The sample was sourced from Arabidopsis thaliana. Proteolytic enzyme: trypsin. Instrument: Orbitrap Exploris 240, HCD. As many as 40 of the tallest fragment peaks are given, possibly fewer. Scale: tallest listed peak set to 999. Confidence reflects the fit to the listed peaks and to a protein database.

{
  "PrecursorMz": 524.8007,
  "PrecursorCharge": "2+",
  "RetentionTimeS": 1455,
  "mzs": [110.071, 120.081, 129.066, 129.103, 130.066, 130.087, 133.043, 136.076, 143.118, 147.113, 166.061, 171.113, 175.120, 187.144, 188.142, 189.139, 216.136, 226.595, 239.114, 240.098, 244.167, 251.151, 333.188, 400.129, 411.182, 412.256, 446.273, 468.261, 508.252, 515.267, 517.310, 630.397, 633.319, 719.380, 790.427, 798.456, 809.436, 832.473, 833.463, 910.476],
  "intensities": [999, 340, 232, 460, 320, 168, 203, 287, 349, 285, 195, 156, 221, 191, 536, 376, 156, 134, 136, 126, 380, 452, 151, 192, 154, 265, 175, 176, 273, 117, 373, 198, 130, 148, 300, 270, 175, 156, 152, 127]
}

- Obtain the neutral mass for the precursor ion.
  Taking the proton mass 1.00728 off the m/z and then multiplying by 2 gives 1047.587 Da.

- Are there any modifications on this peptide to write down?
  Yes: carbamidomethylation on C3.

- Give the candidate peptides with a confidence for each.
  LHC[Carbamidomethyl]LIPAPK, probability 99%

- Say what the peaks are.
  immonium H = 110.071; y1-18 = 129.103; y1-17 = 130.087; immonium C(cam) = 133.043; y1 = 147.113; y2 = 244.167; b2 = 251.151; b3 = 411.182; y4 = 412.256; y8(2+) = 468.261; y7 = 798.456
Likely also present: EQC[Carbamidomethyl]LALGTR/2 at m/z 524.27, with y1 = 175.120; y3 = 333.188; y4 = 446.273; y5 = 517.310; y6 = 630.397; y7 = 790.427